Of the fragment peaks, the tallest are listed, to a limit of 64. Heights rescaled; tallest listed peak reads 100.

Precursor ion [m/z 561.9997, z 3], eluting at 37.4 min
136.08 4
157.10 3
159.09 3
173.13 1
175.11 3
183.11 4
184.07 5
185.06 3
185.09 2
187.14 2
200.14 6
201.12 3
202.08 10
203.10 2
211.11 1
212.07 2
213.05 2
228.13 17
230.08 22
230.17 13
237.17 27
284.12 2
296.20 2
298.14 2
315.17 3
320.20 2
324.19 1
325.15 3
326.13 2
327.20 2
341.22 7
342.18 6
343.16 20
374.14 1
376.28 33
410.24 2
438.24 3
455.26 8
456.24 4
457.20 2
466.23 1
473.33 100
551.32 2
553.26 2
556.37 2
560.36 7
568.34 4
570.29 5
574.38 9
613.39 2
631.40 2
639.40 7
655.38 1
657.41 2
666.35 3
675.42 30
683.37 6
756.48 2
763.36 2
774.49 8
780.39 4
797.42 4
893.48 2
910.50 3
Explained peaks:
376.28: y1 +K(+229.16)
473.33: y2 +P
237.17: y2^2
574.38: y3 +T
675.42: y4 +T
774.49: y5 +V
230.08: b2 +ND
343.16: b3 +I
456.24: b4 +L
570.29: b5 +N
683.37: b6 +L
797.42: b7 +N
910.50: b8 +I
556.37: y3-H2O
657.41: y4-H2O
756.48: y5-H2O
212.07: b2-H2O
213.05: b2-NH3
325.15: b3-H2O
326.13: b3-NH3
438.24: b4-H2O
553.26: b5-NH3
666.35: b6-NH3
780.39: b7-NH3
893.48: b8-NH3
315.17: a3
655.38: a6
173.13: int. VT-CO
175.11: int. TT-CO
183.11: int. VT-H2O
185.09: int. TT-H2O
200.14: int. LN-CO
201.12: int. VT
203.10: int. TT
228.13: int. LN
327.20: int. NIV
341.22: int. ILN
342.18: int. NLN
455.26: int. LNLN
230.17: whole tag
Proposed peptide: NDILNLNIVTTPK(+229.16) (99%)
PTMs: a TMT 6/10/11-plex tag on K13
Molecular formula: C72[13C]4H131N18[15N]O23
Theoretical neutral mass: 1682.9770 Da
Mass error: +0.2 ppm
Explained intensity: 84%
Bond coverage: 11 of 12
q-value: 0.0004
Neutral mass: 1682.977 Da
Order taken from the database: N1-D2

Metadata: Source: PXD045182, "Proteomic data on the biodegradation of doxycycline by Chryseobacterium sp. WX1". The specimen is from Chryseobacterium sp. P567. Sample details: strain: WX1; material: cells; time: 24 h; medium: doxycycline degradation medium. The enzyme used for digestion was trypsin. The peptide ions were fragmented by HCD; the mass spectrometer was Orbitrap Exploris 480.